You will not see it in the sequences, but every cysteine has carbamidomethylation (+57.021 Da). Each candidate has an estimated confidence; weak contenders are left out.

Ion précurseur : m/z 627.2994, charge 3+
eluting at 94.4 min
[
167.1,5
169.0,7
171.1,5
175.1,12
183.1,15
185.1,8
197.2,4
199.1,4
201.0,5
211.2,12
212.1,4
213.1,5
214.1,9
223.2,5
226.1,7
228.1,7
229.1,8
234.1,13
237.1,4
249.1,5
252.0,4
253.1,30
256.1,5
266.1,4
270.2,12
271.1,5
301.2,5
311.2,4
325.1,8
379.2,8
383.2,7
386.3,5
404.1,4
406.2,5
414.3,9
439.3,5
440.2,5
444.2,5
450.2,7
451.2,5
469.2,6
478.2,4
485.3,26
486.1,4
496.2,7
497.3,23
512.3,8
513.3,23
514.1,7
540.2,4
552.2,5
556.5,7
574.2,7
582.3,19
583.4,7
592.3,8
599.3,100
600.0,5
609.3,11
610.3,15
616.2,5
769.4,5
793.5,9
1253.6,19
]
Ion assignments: 175.1 -> y1 | 469.2 -> y3 | 616.2 -> y4 | 497.3 -> y7++ | 228.1 -> b2 | 325.1 -> b3 | 444.2 -> b8++ | 599.3 -> y4-NH3 | 211.2 -> b2-NH3
Rank 1: LNPTHPNIDYVM[Oxidation]YMR [possible]; LNPTHPNIDYVMYM[Oxidation]R [possible]
These differ only in where the modification sits.
Taxon: Escherichia coli | Observed mass: 1878.876 Da

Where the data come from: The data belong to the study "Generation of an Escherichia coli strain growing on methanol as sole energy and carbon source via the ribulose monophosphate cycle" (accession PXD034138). Taxon: Escherichia coli. Conditions of this sample: material: cells. Protein digestion was performed with trypsin. The spectra were recorded on Orbitrap Fusion Lumos. Fragment tolerance: 0.5 m/z.